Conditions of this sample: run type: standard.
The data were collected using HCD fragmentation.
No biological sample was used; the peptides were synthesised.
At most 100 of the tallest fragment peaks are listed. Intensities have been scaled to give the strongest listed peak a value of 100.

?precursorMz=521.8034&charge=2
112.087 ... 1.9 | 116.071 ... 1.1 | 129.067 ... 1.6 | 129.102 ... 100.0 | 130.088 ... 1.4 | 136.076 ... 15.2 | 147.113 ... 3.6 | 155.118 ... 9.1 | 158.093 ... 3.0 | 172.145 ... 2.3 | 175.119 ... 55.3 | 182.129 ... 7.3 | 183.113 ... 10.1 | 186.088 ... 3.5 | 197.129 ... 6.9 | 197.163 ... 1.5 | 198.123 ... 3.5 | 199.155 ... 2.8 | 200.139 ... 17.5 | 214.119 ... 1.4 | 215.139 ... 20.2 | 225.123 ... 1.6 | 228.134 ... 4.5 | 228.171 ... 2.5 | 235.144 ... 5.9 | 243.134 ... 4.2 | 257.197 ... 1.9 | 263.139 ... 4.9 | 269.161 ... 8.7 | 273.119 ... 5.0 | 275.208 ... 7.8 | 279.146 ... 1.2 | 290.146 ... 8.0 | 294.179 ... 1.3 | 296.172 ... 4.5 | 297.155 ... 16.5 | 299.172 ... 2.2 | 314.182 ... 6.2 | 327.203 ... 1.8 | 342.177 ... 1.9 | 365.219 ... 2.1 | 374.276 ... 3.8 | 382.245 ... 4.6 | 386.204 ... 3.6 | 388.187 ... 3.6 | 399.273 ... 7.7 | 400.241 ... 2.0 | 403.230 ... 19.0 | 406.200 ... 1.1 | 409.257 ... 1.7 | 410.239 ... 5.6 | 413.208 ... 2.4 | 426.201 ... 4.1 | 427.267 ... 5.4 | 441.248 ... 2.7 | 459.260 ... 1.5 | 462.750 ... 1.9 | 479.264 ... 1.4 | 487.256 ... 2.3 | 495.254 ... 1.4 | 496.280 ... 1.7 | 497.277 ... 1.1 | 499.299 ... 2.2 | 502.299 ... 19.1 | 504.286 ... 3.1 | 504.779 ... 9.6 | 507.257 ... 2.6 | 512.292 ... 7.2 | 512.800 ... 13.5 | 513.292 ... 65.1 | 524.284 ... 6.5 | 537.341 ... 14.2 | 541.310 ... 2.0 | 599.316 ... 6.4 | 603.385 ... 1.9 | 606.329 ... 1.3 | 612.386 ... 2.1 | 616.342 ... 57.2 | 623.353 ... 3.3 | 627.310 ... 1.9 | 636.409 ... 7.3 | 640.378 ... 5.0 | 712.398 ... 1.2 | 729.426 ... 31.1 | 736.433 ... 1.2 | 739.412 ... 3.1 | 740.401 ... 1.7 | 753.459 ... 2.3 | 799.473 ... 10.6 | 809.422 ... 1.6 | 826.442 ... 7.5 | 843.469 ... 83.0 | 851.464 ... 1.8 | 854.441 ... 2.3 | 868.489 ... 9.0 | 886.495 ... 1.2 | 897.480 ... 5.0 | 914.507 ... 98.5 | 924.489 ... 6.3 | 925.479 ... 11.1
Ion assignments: immonium R-NH3 = 112.087, y1-NH3+ = 158.093, a2+ = 172.145, y1+ = 175.119, b2-H2O+ = 182.129, b2-NH3+ = 183.113, int. AN = 186.088, b2+ = 200.139, int. NV = 214.119, int. NL = 228.134, y2-NH3+ = 273.119, y2+ = 290.146, b3-H2O+ = 296.172, b3-NH3+ = 297.155, int. ANL = 299.172, b3+ = 314.182, int. LNV = 327.203, int. NLN = 342.177, y6++ = 365.219, y3-NH3+ = 386.204, a4+ = 399.273, y3+ = 403.230, b4-H2O+ = 409.257, b4-NH3+ = 410.239, b4+ = 427.267, int. NLNV = 441.248, y4+ = 502.299, precursor-H2O++ = 512.800, precursor-NH3++ = 513.292, b5-NH3+ = 524.284, b5+ = 541.310, y5-NH3+ = 599.316, a6+ = 612.386, y5+ = 616.342, b6-NH3+ = 623.353, b6+ = 640.378, y6-NH3+ = 712.398, y6+ = 729.426, b7-NH3+ = 736.433, b7+ = 753.459, y7-NH3+ = 826.442, y7+ = 843.469, b8-NH3+ = 851.464, b8+ = 868.489, y8-NH3+ = 897.480, y8+ = 914.507
Best match: KANLNVLDR
Reliability: near certain
Formula: C44H79N15O14
Error: -0.8 ppm
Share of listed intensity explained: 65%
Observed mass: 1041.592 Da